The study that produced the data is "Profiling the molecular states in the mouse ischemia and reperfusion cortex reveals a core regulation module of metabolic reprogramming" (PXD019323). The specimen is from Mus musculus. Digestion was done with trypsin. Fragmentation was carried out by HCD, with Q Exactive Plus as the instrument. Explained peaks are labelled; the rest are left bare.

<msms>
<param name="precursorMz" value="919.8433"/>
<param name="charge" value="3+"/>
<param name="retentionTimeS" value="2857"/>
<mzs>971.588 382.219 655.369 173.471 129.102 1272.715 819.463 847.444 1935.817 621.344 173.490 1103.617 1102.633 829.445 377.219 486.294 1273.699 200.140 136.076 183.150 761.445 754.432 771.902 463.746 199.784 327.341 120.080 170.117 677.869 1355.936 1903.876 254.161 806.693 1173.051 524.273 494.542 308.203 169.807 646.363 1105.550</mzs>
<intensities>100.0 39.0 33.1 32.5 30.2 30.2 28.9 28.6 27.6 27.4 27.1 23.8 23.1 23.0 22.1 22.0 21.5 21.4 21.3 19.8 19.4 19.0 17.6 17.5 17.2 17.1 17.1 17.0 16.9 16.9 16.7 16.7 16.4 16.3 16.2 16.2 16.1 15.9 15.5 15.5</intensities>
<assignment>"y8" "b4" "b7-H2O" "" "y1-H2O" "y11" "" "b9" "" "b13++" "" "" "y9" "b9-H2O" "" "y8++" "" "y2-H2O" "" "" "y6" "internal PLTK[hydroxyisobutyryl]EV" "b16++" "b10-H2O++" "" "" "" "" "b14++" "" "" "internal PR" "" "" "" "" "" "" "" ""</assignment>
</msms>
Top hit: GAPRPPPSSPPLSIMGLMPLTK[hydroxyisobutyryl]EVAK, 0.35